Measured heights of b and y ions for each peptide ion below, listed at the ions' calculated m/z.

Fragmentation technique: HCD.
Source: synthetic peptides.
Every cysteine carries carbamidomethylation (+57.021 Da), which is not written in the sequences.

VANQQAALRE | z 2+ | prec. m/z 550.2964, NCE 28
148.06 7 y(1)
171.11 43 b(2)
285.16 20 b(3)
304.16 36 y(2)
408.22 14 y(7)^2
413.21 25 b(4)
417.25 29 y(3)
465.24 56 y(8)^2
476.77 12 b(9)^2
488.28 53 y(4)
500.76 32 y(9)^2
541.27 21 b(5)
559.32 99 y(5)
612.31 4 b(6)
683.35 2 b(7)
687.38 100 y(6)
796.43 3 b(8)
815.44 38 y(7)
929.48 44 y(8)
1000.52 16 y(9)

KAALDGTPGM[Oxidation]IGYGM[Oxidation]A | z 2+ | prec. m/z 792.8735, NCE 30
200.14 6 b(2)
237.09 72 y(2)
271.18 10 b(3)
294.11 86 y(3)
384.26 20 b(4)
406.22 4 b(9)^2
457.18 25 y(4)
479.74 15 b(10)^2
499.29 26 b(5)
514.20 32 y(5)
536.28 5 b(11)^2
556.31 9 b(6)
564.79 15 b(12)^2
627.28 28 y(6)
646.32 5 b(13)^2
657.36 100 b(7)
674.83 14 b(14)^2
811.43 12 b(9)
928.39 68 y(9)
958.47 43 b(10)
1071.55 34 b(11)
1128.57 27 b(12)
1291.64 14 b(13)
1348.66 7 b(14)

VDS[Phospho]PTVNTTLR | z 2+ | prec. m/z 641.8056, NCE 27
175.12 12 y(1)
215.10 19 b(2)
288.20 6 y(2)
352.21 1 y(6)^2
382.10 39 b(3)
389.25 12 y(3)
451.26 42 y(8)^2
490.30 18 y(4)
534.76 14 y(9)^2
580.20 2 b(5)
592.27 8 y(10)^2
604.34 100 y(5)
679.27 2 b(6)
703.41 39 y(6)
804.46 23 y(7)
901.51 79 y(8)
1068.51 9 y(9)
1183.54 7 y(10)

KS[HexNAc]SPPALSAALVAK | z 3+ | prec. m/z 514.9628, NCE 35
147.11 31 y(1)
218.15 56 y(2)
317.22 24 y(3)
430.30 12 y(4)
470.79 20 y(10)^2
501.34 16 y(5)
519.32 100 y(11)^2
562.84 2 y(12)^2
572.38 17 y(6)
659.41 49 y(7)
663.37 4 b(12)^2
772.49 14 y(8)
843.53 11 y(9)
940.58 49 y(10)
1037.64 44 y(11)
1124.67 16 y(12)

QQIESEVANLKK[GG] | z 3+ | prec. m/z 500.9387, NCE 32
251.67 2 y(3)^2
257.12 30 b(2)
261.16 29 y(1)
308.69 4 y(4)^2
344.21 6 y(5)^2
370.21 12 b(3)
389.25 58 y(2)
393.75 5 y(6)^2
499.25 17 b(4)
501.78 2 y(8)^2
502.33 46 y(3)
586.28 15 b(5)
616.38 73 y(4)
620.83 3 b(11)^2
687.41 100 y(5)
715.33 45 b(6)
786.48 23 y(6)
814.39 9 b(7)
885.43 2 b(8)
915.53 4 y(7)
1002.56 8 y(8)

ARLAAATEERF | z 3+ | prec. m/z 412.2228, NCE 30
166.09 4 y(1)
206.64 3 b(4)^2
226.12 3 y(3)^2
242.16 5 b(5)^2
322.19 14 y(2)
328.20 3 b(7)^2
341.16 5 y(5)^2
341.23 16 b(3)
412.20 9 y(7)^2
412.27 59 b(4)
451.23 67 y(3)
483.30 100 b(5)
535.29 3 b(10)^2
554.34 62 b(6)
580.27 73 y(4)
655.39 6 b(7)
681.32 43 y(5)
752.36 8 y(6)

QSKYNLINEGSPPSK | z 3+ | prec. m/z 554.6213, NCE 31
147.11 10 y(1)
214.63 4 y(4)^2
216.10 7 b(2)
234.14 4 y(2)
331.20 10 y(3)
367.70 9 b(6)^2
408.20 1 y(8)^2
428.25 100 y(4)
515.28 10 y(5)
545.78 5 b(9)^2
572.30 43 y(6)
621.30 10 b(5)
701.35 30 y(7)
734.38 38 b(6)
767.40 3 y(14)^2
815.39 94 y(8)
847.47 5 b(7)
928.47 8 y(9)

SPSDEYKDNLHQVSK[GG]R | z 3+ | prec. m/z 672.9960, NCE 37
175.12 31 y(1)
185.09 44 b(2)
272.12 10 b(3)
417.26 6 y(2)
434.74 16 y(6)^2
504.29 47 y(3)
603.36 75 y(4)
605.82 9 y(9)^2
669.87 30 y(10)^2
731.42 100 y(5)
751.40 21 y(11)^2
815.92 9 y(12)^2
868.47 72 y(6)
873.43 14 y(13)^2
916.95 37 y(14)^2
981.56 16 y(7)
1095.60 30 y(8)
1149.51 10 b(10)
1210.63 35 y(9)
1338.72 11 y(10)

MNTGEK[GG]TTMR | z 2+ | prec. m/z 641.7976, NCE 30
175.12 14 y(1)
246.09 60 b(2)
306.16 11 y(2)
347.14 20 b(3)
407.21 23 y(3)
468.73 8 y(7)^2
508.25 45 y(4)
519.26 59 y(8)^2
576.28 30 y(9)^2
750.39 44 y(5)
775.34 6 b(6)
879.44 29 y(6)
936.46 96 y(7)
1037.50 100 y(8)
1151.55 27 y(9)